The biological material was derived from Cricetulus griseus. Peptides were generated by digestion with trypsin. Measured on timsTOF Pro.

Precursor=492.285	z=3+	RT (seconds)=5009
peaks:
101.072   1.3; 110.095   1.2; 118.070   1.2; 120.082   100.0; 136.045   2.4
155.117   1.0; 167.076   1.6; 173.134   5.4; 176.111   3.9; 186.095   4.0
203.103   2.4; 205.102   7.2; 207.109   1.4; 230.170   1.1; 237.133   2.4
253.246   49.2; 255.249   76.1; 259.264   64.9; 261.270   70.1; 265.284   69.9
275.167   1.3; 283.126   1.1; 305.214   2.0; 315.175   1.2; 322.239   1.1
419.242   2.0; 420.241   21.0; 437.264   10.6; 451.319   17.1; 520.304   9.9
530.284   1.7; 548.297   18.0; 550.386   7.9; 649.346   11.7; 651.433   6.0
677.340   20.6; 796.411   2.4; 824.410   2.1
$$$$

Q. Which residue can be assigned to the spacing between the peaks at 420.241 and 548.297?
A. The spacing comes out at 128.056. That corresponds to glutamine (Q), residue mass 128.059.

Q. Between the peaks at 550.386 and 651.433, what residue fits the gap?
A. They sit 101.047 apart, and that matches threonine (T) (residue mass 101.048).

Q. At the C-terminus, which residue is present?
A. K = lysine.

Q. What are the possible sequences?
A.
1) (tmtpro)-DQEFTVK(tmtpro): near certain, 99%

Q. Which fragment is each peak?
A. immonium Q 101.072, immonium F 120.082, intact tag 305.214, b1 420.241, y1 451.319, a2 520.304, b2-H2O 530.284, b2 548.297, y2 550.386, a3 649.346, y3 651.433, b3 677.340, a4 796.411, b4 824.410

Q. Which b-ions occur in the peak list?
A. b1, b2, b3 and b4.

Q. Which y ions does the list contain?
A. y1, y2 and y3.

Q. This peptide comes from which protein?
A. Filamin, alpha (Flna, A0A8C2LZW1), residues 988 to 994; it is shared, with other genes numbering 2.